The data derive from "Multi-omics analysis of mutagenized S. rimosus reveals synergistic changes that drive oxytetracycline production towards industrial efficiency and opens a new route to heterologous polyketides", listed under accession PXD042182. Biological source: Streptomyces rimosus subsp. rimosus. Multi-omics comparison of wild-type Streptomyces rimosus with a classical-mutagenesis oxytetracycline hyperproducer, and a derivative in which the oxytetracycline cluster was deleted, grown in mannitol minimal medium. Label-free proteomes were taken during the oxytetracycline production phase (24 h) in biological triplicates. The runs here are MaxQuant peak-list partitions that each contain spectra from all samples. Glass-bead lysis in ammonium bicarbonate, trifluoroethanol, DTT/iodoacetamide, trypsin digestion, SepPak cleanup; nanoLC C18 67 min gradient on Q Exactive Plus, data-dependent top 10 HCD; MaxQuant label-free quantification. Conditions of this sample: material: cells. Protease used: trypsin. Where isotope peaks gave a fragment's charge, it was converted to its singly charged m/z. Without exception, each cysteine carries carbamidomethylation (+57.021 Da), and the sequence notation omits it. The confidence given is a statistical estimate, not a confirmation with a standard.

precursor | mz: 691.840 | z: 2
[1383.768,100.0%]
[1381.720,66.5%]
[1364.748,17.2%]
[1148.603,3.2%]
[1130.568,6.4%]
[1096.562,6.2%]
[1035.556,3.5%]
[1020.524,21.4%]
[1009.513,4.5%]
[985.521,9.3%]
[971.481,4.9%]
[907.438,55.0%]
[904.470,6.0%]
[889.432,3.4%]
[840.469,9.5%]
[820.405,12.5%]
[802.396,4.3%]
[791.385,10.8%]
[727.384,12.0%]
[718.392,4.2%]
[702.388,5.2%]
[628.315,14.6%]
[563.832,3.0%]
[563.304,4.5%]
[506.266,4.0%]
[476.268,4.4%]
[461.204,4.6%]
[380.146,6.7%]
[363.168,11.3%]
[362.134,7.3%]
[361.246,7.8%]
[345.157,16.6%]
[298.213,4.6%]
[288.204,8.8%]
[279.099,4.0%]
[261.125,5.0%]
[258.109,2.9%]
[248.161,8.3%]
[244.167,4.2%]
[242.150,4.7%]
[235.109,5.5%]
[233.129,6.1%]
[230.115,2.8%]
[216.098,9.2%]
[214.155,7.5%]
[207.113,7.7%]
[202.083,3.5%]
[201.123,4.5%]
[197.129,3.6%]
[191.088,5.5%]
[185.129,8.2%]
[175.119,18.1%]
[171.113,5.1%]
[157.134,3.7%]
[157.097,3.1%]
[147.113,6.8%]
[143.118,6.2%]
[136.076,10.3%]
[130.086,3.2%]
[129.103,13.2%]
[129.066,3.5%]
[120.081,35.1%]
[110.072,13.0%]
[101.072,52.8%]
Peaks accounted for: y1 +K 147.11; y2 +T 248.16; y3 +L 361.25; y4 +D 476.27; y5 +S 563.30; y8 +EGA 820.41; y9 +S 907.44; y10 +I 1020.52; b2 +FS 235.11; b3 +Q 363.17; y1-18 129.10; y1-17 130.09; y8-18 802.40; y9-18 889.43; y11-18 1130.57; b3-18 345.16; a2 207.11; internal-GAS 216.10; internal-EGA 258.11; immonium Q 101.07; immonium F 120.08
Top candidate: FSQISEGASDLTK
Probability correct: 0.90
Modified residues: none
Chemical formula: C59H95N15O23
Calculated monoisotopic mass: 1381.6725 Da
Share of listed intensity explained: 40%
Bonds covered: 9 of 12
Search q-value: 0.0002
Neutral mass: 1381.665 Da
Residues whose order the peaks leave open: F1-S2, E6-A8